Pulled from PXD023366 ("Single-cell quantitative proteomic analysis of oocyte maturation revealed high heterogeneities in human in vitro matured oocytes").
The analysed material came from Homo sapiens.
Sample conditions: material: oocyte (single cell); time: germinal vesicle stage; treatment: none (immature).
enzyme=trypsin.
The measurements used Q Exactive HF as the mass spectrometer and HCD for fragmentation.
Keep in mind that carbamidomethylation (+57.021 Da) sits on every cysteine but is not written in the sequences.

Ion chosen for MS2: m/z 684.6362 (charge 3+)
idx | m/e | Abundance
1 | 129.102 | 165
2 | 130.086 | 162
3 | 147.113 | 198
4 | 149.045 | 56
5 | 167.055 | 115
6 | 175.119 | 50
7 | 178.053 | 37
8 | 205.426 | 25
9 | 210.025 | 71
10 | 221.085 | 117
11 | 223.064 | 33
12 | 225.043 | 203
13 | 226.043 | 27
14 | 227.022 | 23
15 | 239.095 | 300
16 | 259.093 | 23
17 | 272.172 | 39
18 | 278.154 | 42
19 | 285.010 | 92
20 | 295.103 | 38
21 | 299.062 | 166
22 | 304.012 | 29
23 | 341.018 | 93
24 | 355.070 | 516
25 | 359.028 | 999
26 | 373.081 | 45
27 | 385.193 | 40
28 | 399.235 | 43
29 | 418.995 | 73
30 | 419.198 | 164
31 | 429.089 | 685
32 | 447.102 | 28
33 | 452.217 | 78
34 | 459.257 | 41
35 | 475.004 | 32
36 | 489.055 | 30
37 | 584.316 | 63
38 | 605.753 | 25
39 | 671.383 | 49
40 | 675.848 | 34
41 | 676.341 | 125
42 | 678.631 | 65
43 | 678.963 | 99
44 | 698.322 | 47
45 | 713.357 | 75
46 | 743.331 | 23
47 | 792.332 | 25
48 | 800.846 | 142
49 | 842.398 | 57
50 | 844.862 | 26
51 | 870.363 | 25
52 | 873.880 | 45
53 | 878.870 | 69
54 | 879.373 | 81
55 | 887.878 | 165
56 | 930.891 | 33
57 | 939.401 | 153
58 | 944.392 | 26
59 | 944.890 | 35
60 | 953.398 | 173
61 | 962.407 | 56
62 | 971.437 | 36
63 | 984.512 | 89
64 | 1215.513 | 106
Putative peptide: RLEGQEEEEDNRDSSMK
Posterior probability: 0.99
Formula: C79H130N26O36S; Bond coverage: 10 of 16; Species: Homo sapiens; Precursor neutral mass: 2050.887 Da; Order not fixed by the main ion series: R1-E3, G4-Q5, E9-D10, N11-R12
Annotation: y1 (147.11) | b16 2+ (953.40) | y1-H2O (129.10) | b15 2+ (887.88) | y7 2+ (419.20) | y1-NH3 (130.09) | y16-H2O 2+ (939.40) | b13 2+ (800.85) | b10 (1215.51) | prec-NH3 3+ (678.96) | b15-H2O 2+ 13C (879.37) | y4 (452.22) | b6 (713.36) | b15-H2O 2+ (878.87) | prec-H2O 3+ (678.63) | b5 (584.32) | b7 (842.40) | b3 (399.24) | y2 (278.15) | b8 (971.44) | b16-NH3 2+ (944.89) | b16-H2O 2+ (944.39) | b13-NH3 2+ (792.33) | y10 2+ (605.75) | b12 2+ (743.33)